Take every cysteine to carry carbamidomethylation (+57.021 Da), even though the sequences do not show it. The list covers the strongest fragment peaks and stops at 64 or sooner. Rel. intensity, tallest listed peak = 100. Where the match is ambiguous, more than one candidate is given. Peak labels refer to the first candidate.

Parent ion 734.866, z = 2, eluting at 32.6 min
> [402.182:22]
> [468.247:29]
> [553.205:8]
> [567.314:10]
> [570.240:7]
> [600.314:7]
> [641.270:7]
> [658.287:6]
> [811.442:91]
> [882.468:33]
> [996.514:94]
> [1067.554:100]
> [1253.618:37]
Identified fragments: 468.247 -> y4, 567.314 -> y5, 811.442 -> y7, 882.468 -> y8, 996.514 -> y9, 1067.554 -> y10, 1253.618 -> y11, 402.182 -> b3, 658.287 -> b6, 570.240 -> b5-NH3, 641.270 -> b6-NH3
Top candidate: TNWANAPFVASYK - firm
Intensity explained: 97%
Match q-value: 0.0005
Measured neutral mass: 1467.717 Da

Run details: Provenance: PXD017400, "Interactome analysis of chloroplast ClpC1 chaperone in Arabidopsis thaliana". The sample originates from Arabidopsis thaliana. Sample conditions: material: rosette leaf, StrepTactin affinity eluate. Digestion was done with trypsin. Run on Q Exactive.